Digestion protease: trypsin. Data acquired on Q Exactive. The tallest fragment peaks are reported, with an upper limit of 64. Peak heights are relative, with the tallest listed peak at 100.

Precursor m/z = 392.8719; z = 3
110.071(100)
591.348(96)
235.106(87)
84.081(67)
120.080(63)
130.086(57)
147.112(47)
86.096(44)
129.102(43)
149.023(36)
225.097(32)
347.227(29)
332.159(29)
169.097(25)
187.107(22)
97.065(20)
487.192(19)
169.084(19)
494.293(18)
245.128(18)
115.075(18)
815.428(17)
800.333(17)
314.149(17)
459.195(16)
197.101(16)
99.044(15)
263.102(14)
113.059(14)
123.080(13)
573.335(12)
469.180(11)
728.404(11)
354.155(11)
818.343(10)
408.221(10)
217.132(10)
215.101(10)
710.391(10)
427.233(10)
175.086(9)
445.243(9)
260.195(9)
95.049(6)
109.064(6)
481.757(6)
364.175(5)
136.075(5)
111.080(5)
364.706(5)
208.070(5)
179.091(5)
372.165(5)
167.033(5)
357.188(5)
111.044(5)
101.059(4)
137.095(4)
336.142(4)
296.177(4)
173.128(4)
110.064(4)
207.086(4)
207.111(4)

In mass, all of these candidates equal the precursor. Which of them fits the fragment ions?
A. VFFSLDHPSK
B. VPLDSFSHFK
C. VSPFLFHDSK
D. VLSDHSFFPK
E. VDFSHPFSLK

Choice E (VDFSHPFSLK). Tally of matched b and y ions: 1 for A, 1 for B, 2 for C, 1 for D and 12 for E.

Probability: 99%
Fragment annotation:
mz,ion
147.11,y1
260.20,y2
347.23,y3
494.29,y4
591.35,y5
296.18,y5++
728.40,y6
364.71,y6++
815.43,y7
408.22,y7++
481.76,y8++
215.10,b2
129.10,y1-H2O
130.09,y1-NH3
573.34,y5-H2O
710.39,y6-H2O
187.11,a2
197.10,int. SH-CO
207.09,int. SH-H2O
207.11,int. FS-CO
217.13,int. PF-CO
225.10,int. SH
235.11,int. FS
245.13,int. PF
263.10,int. DF
314.15,int. PFS-H2O
332.16,int. PFS
354.16,int. FSH-H2O
372.17,int. FSH
445.24,int. PFSL
487.19,int. DFSH
84.08,imm K-NH3
86.10,imm L/I
110.07,imm H
120.08,imm F